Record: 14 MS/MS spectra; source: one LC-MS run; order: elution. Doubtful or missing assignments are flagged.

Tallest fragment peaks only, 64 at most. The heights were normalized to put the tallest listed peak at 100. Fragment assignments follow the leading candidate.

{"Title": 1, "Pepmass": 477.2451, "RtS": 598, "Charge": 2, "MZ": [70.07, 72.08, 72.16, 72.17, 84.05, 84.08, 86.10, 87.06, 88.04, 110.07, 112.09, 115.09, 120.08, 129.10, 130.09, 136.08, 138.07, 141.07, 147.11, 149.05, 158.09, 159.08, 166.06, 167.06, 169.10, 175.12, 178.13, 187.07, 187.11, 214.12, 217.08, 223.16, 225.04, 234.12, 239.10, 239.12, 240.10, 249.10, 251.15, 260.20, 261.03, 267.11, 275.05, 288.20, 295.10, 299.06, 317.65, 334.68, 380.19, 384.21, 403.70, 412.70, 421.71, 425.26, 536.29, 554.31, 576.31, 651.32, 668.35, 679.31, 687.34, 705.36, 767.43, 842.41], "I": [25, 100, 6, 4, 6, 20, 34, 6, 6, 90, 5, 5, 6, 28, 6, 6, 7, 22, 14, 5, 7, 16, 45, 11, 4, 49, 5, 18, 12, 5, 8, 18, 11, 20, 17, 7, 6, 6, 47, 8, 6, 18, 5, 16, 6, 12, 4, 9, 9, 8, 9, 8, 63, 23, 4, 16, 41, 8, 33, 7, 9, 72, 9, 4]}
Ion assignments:
mz,ion
72.08,imm(V)
84.05,imm(E-H2O)
86.10,imm(L/I)
87.06,imm(N)
88.04,imm(D)
110.07,imm(H)
112.09,imm(R-NH3)
158.09,y1-NH3
159.08,a2
175.12,y1
187.07,b2
288.20,y2
334.68,y5 2+
380.19,internal EHL
384.21,y6 2+
425.26,y3
554.31,y4
651.32,y5-NH3
668.35,y5
767.43,y6
Peptide call: ADVNEHLR
Estimated probability: 0.99

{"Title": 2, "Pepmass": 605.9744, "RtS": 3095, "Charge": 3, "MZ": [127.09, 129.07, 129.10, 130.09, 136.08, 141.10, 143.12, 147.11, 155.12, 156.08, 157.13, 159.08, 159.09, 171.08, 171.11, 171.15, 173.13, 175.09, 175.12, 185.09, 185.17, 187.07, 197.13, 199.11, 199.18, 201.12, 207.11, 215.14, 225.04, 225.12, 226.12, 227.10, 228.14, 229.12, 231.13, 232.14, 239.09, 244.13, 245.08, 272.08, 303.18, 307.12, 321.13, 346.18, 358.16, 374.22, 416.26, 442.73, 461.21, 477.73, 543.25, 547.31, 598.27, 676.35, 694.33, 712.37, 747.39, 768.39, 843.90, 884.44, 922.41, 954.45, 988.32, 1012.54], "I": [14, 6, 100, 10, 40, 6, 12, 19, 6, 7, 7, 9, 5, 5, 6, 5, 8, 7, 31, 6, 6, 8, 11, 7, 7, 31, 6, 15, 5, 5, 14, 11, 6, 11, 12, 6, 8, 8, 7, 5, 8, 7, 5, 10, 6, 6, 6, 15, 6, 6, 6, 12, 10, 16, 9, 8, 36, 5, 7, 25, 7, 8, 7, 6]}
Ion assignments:
mz,ion
175.12,y1
226.12,b2-H2O
227.10,b2-NH3
232.14,y2
244.13,b2
303.18,y3
358.16,internal IDE
416.26,y4
442.73,y8 2+
547.31,y5
676.35,y6
694.33,y12 2+
747.39,y7
843.90,y15 2+
884.44,y8
1012.54,y9
Peptide call: KDAIDEMKHAEMLAGR as its M+1 isotope
Estimated probability: 0.99

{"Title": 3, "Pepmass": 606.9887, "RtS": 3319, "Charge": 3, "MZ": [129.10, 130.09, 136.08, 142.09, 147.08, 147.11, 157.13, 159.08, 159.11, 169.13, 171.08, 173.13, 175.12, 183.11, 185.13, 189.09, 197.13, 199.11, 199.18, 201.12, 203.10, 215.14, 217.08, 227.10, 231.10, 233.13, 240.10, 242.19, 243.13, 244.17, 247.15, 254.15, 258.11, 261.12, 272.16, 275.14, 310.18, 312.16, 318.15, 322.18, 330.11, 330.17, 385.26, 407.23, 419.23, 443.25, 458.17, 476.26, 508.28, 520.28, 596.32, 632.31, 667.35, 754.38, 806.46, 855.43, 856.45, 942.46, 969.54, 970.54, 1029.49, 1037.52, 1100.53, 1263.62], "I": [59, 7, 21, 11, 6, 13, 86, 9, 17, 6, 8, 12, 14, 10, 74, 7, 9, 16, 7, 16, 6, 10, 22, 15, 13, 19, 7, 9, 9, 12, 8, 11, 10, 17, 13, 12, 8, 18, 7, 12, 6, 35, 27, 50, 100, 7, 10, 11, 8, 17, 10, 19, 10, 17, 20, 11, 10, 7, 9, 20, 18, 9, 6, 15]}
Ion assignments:
mz,ion
129.10,y1-H2O
130.09,y1-NH3
147.11,y1
173.13,a2
183.11,b2-H2O
201.12,b2
244.17,y2
312.16,b3-H2O
330.17,b3
443.25,b4
596.32,y5
632.31,y11 2+
806.46,y7
1037.52,y9
1263.62,y11
Peptide call: ISELIPECQPIHQSPK
Estimated probability: 0.99

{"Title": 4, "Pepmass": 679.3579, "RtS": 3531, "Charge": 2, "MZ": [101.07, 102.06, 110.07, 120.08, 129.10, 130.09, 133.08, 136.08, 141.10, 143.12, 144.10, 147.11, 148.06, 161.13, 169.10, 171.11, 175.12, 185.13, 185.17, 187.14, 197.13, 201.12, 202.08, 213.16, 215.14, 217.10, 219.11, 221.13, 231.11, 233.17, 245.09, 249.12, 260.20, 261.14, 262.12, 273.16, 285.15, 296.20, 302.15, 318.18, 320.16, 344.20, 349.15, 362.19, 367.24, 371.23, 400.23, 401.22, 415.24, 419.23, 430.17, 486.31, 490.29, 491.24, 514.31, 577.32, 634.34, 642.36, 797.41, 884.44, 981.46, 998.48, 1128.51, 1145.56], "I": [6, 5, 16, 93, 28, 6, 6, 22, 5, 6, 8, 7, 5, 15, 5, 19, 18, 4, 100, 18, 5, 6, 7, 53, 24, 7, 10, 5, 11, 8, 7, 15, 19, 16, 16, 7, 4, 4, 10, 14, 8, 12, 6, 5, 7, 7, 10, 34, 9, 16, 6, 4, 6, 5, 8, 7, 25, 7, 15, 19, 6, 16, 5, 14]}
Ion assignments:
mz,ion
102.06,imm(E)
120.08,imm(F)
136.08,imm(Y)
143.12,y1-H2O
144.10,y1-NH3
161.13,y1
185.17,a2
202.08,internal NS
213.16,b2
260.20,y2
262.12,internal FN
349.15,internal FNS
371.23,y3-H2O
490.29,y4
577.32,y5
634.34,y6
797.41,y7
884.44,y8
981.46,y9-NH3
998.48,y9
1128.51,y10-NH3
1145.56,y10
Peptide call: VLFNSYGSTEVK[Methyl]
Estimated probability: 0.50
Also possible: VLFNSYGSTE[Methyl]VK, 0.20

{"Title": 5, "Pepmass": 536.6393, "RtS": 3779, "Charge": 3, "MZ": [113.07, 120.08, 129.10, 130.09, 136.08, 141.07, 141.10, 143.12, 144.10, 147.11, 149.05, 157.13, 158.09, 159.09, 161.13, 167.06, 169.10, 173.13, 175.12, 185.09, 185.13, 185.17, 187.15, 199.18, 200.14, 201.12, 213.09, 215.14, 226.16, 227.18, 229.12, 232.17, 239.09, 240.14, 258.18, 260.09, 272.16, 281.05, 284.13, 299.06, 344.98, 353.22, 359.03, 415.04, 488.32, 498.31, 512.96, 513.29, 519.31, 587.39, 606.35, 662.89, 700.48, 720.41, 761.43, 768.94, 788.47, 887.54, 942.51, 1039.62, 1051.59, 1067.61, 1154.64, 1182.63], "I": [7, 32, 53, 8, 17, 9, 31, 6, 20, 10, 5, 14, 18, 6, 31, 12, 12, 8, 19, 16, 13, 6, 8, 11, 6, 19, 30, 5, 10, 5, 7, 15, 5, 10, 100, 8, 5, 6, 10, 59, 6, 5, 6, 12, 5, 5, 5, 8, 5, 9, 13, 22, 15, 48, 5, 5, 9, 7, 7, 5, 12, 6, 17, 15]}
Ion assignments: none made
Peptide call: none found

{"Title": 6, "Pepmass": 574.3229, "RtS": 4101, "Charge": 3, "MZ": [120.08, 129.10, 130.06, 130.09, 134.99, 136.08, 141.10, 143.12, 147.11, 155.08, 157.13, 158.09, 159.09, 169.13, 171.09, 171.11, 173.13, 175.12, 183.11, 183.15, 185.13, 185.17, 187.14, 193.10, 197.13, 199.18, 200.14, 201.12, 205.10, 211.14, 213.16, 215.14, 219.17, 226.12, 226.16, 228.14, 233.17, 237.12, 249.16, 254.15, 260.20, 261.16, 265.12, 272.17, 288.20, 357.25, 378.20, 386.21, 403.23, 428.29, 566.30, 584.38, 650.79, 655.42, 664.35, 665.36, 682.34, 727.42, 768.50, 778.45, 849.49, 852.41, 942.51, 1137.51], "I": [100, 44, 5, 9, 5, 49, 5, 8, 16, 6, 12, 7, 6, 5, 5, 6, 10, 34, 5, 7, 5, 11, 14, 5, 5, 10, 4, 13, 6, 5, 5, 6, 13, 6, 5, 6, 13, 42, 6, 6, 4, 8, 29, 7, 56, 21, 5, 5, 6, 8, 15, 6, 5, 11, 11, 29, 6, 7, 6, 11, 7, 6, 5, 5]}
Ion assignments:
mz,ion
120.08,imm(F)
136.08,imm(Y)
155.08,internal PG
157.13,internal AI-CO
158.09,y1-NH3
175.12,y1
185.13,internal AI
185.17,internal IV-CO
213.16,internal IV
226.12,internal PGA
233.17,a2
261.16,b2
288.20,y2
386.21,y3-NH3
403.23,y3
566.30,y4
665.36,y5
778.45,y6
849.49,y7
942.51,b9
Peptide call: FLKQEPGAAIVYDLR as its M+1 isotope
Estimated probability: 0.99

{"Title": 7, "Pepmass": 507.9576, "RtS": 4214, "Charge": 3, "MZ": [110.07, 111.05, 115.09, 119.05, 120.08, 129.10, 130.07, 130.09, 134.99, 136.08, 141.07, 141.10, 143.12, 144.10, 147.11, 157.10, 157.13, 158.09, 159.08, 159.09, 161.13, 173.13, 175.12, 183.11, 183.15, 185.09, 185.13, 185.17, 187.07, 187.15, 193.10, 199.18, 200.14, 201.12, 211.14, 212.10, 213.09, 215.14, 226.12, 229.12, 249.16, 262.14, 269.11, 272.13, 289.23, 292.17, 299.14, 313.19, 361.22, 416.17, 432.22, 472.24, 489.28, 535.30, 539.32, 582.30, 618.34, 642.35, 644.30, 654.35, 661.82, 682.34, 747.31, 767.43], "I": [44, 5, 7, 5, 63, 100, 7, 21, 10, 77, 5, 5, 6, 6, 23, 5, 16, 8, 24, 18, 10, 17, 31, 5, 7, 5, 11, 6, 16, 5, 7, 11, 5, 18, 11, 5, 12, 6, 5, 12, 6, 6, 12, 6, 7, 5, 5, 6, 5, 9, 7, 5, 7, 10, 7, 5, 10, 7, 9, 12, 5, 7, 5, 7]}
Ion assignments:
mz,ion
129.10,y1-H2O
130.09,y1-NH3
136.08,imm(Y)
147.11,y1
226.12,b2-H2O
289.23,y2
472.24,b4
539.32,y4
642.35,b6
654.35,y5
767.43,y6
Peptide call: DKDLVALLDSYK[Methyl]K
Estimated probability: 0.75

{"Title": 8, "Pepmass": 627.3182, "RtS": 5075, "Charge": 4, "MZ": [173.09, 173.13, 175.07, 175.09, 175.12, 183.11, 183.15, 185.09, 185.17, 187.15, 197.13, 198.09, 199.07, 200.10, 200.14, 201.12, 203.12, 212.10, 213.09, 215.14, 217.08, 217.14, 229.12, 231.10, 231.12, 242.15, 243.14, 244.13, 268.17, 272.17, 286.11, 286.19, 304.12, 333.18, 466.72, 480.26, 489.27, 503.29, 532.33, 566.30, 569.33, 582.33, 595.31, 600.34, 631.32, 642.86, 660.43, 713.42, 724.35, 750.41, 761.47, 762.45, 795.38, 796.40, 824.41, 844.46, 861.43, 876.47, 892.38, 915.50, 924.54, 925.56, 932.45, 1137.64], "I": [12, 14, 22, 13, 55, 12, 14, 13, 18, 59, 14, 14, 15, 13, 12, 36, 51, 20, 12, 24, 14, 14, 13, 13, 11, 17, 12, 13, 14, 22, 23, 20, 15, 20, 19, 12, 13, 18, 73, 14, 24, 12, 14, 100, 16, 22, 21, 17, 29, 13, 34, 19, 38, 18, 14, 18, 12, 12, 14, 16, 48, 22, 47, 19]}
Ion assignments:
mz,ion
175.07,b2
175.12,y1
286.11,b3-H2O
304.12,b3
532.33,y4
569.33,y10 2+
642.86,y11 2+
660.43,y5
750.41,y14 2+
761.47,y6
892.38,b8
924.54,y7
1137.64,y10
Peptide call: SSEMVDKDLGSAFGGVYTKPFLR as its M+2 isotope
Estimated probability: 0.90

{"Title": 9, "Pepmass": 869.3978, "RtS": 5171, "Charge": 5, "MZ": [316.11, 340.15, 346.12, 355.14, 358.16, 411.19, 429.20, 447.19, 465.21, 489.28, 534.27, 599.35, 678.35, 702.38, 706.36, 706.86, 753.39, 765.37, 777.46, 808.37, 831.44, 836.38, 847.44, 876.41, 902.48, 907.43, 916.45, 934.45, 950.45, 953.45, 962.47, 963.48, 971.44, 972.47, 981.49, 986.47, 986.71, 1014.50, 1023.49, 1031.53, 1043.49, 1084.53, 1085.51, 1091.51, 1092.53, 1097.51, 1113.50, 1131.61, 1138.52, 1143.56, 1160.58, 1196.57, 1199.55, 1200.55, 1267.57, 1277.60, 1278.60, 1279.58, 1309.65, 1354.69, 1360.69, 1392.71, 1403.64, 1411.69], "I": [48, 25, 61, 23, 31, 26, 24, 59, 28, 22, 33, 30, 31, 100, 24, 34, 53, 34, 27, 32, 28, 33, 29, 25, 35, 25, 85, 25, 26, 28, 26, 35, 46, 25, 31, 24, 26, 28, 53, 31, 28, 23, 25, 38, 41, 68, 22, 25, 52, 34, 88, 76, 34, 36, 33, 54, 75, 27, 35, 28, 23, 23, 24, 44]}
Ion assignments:
mz,ion
808.37,y7
953.45,y17-NH3 2+
971.44,y8
1084.53,y9
1199.55,y10
1200.55,y10 13C
Peptide call: NTWSTDGSSDKFDVQN[Deamidated]VGTHELGHSLSLEDLYDKSDSEK as its M+1 isotope
Estimated probability: 0.25
Also possible: N[Deamidated]TWSTDGSSDKFDVQNVGTHELGHSLSLEDLYDKSDSEK as its M+1 isotope, 0.20; NTWSTDGSSDKFDVQNVGTHELGHSLSLEDLYDKSDSEK as its M+2 isotope, 0.05; NTWSTDGSSDKFDVQ[Deamidated]NVGTHELGHSLSLEDLYDKSDSEK as its M+1 isotope, 0.05

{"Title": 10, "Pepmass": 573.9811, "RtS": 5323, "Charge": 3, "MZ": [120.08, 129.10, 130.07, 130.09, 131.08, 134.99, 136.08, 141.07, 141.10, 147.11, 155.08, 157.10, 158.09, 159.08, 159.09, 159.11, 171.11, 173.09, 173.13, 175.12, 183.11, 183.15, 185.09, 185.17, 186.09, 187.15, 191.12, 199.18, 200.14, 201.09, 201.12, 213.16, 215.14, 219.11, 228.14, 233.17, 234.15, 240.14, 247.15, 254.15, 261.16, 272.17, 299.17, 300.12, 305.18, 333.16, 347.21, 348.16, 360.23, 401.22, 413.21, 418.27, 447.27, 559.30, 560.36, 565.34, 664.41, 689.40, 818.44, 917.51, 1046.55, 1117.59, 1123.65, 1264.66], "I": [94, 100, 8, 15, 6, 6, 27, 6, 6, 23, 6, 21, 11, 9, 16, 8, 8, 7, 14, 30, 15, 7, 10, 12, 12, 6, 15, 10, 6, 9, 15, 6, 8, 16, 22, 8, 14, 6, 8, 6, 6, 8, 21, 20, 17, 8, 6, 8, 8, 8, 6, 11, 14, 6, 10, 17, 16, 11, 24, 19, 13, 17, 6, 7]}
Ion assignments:
mz,ion
120.08,imm(F)
129.10,a2
130.09,y1-NH3
147.11,y1
157.10,b2
158.09,internal NA-CO
173.09,internal AE-CO
173.13,internal LS-CO
183.11,internal LS-H2O
185.17,internal VL-CO
186.09,internal NA
191.12,internal AF-CO
200.14,internal LN-CO
201.09,internal AE
201.12,internal LS
213.16,internal VL
219.11,internal AF
228.14,internal LN
299.17,internal LNA
333.16,internal NAF
348.16,internal FAE
360.23,y3
447.27,y4
559.30,y10 2+
560.36,y5
689.40,y6
818.44,y7
917.51,y8
1046.55,y9
1117.59,y10
1264.66,y11
Peptide call: GVLNAFAEVEELSGRK as its M+1 isotope
Estimated probability: 0.98

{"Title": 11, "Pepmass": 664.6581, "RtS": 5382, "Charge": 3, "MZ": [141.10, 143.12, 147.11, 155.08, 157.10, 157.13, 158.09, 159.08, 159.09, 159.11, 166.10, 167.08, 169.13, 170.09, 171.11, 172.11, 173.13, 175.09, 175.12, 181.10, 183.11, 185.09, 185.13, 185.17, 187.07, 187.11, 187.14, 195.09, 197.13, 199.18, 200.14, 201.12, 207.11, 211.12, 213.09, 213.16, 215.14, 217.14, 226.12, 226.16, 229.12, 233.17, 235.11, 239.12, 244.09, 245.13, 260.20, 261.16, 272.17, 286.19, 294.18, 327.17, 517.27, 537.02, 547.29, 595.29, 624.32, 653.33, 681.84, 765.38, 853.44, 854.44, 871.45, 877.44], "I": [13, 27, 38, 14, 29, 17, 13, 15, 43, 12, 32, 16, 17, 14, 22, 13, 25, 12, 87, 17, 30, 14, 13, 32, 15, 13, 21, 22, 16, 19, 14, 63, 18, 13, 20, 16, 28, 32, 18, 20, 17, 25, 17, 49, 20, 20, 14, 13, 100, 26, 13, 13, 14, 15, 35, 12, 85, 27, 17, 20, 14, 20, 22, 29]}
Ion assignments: none made
Peptide call: none found

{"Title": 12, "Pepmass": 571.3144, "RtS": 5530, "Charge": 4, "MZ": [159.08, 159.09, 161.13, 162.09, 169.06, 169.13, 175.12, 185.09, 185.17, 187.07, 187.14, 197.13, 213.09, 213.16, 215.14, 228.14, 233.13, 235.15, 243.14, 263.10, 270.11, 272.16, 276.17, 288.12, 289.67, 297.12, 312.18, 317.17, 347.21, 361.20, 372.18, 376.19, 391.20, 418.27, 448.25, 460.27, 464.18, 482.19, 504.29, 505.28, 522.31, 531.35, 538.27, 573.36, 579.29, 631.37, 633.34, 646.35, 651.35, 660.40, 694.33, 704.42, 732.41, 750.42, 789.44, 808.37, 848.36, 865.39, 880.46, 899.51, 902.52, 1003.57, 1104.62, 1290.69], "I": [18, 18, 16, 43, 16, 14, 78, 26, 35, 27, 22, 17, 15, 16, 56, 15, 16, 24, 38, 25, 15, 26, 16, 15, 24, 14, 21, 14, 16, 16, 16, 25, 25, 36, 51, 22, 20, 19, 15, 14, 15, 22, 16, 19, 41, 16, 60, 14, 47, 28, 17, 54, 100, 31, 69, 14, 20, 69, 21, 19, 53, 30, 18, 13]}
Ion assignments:
mz,ion
270.11,internal GET-H2O
272.16,y2-H2O
276.17,b2
288.12,internal GET
317.17,b5-H2O 2+
372.18,internal IEE
376.19,internal DFI
391.20,b3
418.27,y3
531.35,y4
538.27,b4
633.34,b5-H2O
651.35,b5
660.40,y5
732.41,b6-H2O
750.42,b6
789.44,y6
902.52,y7
1003.57,y8
1104.62,y9
1290.69,y11
Peptide call: FKDFIVLEGETTIEEIKE[Methyl]K
Estimated probability: 0.75
Also possible: FKDFIVLEGETTIEEIKEK[Methyl], 0.10

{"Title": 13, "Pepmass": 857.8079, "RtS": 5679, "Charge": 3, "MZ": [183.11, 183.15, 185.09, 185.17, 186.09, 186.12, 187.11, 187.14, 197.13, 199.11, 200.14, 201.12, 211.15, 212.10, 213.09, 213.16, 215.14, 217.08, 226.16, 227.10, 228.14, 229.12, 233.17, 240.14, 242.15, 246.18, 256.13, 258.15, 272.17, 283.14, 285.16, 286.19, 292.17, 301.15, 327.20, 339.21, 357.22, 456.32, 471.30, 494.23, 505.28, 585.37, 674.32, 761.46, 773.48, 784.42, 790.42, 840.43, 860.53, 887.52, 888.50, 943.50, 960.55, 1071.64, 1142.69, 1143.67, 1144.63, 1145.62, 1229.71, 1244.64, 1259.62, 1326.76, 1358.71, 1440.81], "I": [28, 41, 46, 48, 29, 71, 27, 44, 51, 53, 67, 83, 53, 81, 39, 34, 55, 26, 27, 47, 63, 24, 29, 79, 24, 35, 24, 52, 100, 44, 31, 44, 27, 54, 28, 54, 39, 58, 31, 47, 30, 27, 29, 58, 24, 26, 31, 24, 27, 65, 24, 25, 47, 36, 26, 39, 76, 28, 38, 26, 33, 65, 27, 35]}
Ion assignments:
mz,ion
186.12,b2
283.14,b3-H2O
301.15,b3
773.48,y6
887.52,y7
1071.64,y9
1229.71,y11
1326.76,y12
1440.81,y13
Peptide call: GKDPNIGGKYVNPSAAINSLLVWR as its M+2 isotope
Estimated probability: 0.70
Also possible: GKDPN[Deamidated]IGGKYVNPSAAINSLLVWR as its M+1 isotope, 0.15

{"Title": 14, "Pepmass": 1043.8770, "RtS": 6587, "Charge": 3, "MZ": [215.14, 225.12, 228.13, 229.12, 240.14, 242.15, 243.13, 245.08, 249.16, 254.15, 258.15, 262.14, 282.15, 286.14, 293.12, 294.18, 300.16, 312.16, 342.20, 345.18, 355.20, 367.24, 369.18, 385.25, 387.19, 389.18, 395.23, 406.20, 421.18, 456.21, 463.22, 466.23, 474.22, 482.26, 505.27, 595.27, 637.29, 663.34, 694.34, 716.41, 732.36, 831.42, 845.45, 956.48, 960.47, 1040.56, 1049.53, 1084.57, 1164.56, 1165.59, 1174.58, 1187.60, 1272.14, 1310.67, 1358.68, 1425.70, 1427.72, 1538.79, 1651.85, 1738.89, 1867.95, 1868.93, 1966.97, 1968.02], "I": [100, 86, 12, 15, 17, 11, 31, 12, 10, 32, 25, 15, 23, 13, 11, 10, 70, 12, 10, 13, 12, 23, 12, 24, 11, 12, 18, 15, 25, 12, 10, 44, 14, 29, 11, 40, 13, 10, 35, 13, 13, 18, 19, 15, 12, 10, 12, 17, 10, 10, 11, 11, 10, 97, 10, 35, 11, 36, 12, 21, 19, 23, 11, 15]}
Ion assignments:
mz,ion
215.14,a2
225.12,b2-H2O
229.12,internal VE
240.14,internal EK-H2O
243.13,b2
258.15,internal EK
262.14,y2
282.15,b3-H2O
286.14,internal VEG
293.12,internal EY
300.16,b3
342.20,internal LVE
345.18,internal GLSS
355.20,internal PEK
387.19,internal SGLE
395.23,b4-H2O
406.20,internal LEY
463.22,internal GLEY
466.23,y4
482.26,b5-H2O
505.27,internal EYLV
595.27,y5
694.34,y6
956.48,y8
1040.56,y18 2+
1049.53,b10
1084.57,y9
1310.67,y11
1358.68,y24 2+
1425.70,y12
1538.79,y13
1651.85,y14
1738.89,y15
1867.95,y16
1966.97,y17
Peptide call: ELGLSSGLEYLVESIIDPEKYVVEGFDK as its M+1 isotope
Estimated probability: 0.99

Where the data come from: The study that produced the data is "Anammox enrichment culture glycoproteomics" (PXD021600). The study's record names Candidatus Kuenenia stuttgartensis and Candidatus Brocadia sapporoensis. The study characterises the surface-layer protein glycosylation of anammox bacteria, mainly Ca. Kuenenia stuttgartiensis, using a new untargeted glycoproteomics approach that bins glycan masses from high-resolution shotgun proteomics data. Enrichment culture biomass and a gel-isolated putative surface-layer protein of Ca. Brocadia sapporoensis were analysed. Experimental condition: material: enrichment culture biomass. Digestion of the proteins employed trypsin. Fragmentation: HCD; instrument: Q Exactive.